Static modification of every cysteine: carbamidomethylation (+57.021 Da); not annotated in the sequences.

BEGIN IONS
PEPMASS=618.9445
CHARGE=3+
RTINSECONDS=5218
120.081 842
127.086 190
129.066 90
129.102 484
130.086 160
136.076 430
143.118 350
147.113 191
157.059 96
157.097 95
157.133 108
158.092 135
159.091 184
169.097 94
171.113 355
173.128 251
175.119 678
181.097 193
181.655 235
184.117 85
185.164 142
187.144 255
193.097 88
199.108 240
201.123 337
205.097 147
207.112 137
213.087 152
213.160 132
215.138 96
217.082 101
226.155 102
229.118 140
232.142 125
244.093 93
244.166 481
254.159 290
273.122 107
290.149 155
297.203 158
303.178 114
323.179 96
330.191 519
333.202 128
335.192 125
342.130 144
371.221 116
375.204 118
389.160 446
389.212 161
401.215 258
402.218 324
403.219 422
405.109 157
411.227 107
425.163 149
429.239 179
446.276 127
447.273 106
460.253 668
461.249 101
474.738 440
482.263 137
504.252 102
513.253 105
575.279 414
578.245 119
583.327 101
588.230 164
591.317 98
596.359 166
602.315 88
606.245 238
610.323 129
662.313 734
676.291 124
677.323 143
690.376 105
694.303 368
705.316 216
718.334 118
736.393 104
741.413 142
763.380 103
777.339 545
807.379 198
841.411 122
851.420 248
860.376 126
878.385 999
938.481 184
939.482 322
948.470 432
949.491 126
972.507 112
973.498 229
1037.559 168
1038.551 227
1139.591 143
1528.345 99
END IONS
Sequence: GLFGVECDVTDSDAVDR
Confidence in the match: confident, 99%
Mods: only the fixed ones | Error: +0.8 ppm | Cleavages seen: 10 of 16 | Protein: 3-oxoacyl-[acyl-carrier-protein] reductase MabA (mabA, P9WGT3) | Location: 54-70 | Taxon: Mycobacterium tuberculosis | Measured neutral mass: 1853.812 Da | Order not fixed by the main ion series: G1-L2, F3-G4, V5-D8, V9-T10
Marked peaks: 120.081 (Imm-F), 143.118 (a(2)+), 158.092 (y(1)-NH3+), 171.113 (b(2)+), 175.119 (y(1)+), 273.122 (y(2)-NH3+), 290.149 (y(2)+), 375.204 (b(4)+), 389.212 (y(3)+), 405.109 (internal-ECD), 460.253 (y(4)+), 575.279 (y(5)+), 662.313 (y(6)+), 777.339 (y(7)+), 860.376 (b(8)-H2O+), 878.385 (b(8)+)

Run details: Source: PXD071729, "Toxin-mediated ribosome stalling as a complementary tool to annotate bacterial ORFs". Sample origin: Mycobacterium tuberculosis H37Rv. Proteins were cut into peptides with trypsin. Measurements were performed with Orbitrap Eclipse as the instrument.